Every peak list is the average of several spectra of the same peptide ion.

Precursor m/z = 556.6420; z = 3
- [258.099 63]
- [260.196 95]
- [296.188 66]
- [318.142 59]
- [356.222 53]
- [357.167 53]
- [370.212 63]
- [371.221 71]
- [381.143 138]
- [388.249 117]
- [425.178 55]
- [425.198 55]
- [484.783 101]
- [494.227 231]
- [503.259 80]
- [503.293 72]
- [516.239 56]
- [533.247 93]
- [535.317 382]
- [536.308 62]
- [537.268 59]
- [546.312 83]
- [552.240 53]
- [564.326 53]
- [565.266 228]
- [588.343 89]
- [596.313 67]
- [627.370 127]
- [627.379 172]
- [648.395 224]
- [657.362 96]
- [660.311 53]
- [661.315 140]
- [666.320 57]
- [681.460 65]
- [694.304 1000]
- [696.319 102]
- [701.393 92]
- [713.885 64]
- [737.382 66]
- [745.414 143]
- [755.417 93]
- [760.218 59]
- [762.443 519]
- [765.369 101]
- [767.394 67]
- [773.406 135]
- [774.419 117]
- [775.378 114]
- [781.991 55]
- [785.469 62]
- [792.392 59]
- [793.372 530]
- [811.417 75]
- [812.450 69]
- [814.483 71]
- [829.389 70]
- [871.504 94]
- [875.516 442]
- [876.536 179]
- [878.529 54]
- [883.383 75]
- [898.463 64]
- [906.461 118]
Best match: HDQLAEVINIFQLK (99%)
Mods: none
Formula: C76H122N20O22
Intensity explained: 57%
Backbone bonds with an ion: 10 of 13
Residues the ladder does not order: H1-Q3, L13-K14
Identified fragments:
694.304	b(6)
793.372	b(7)
762.443	y(6)
875.516	y(7)
535.317	y(4)
494.227	b(4)
565.266	b(5)
648.395	y(5)
745.414	y(6)-NH3
381.143	b(3)
906.461	b(8)
388.249	y(3)
775.378	b(7)-H2O
765.369	a(7)
260.196	y(2)
503.259	int. NIFQ
371.221	y(3)-NH3
537.268	a(5)
666.320	a(6)
357.167	int. DQL

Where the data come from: The sample analysed here came from Zea mays. Peptide fragmentation: CID.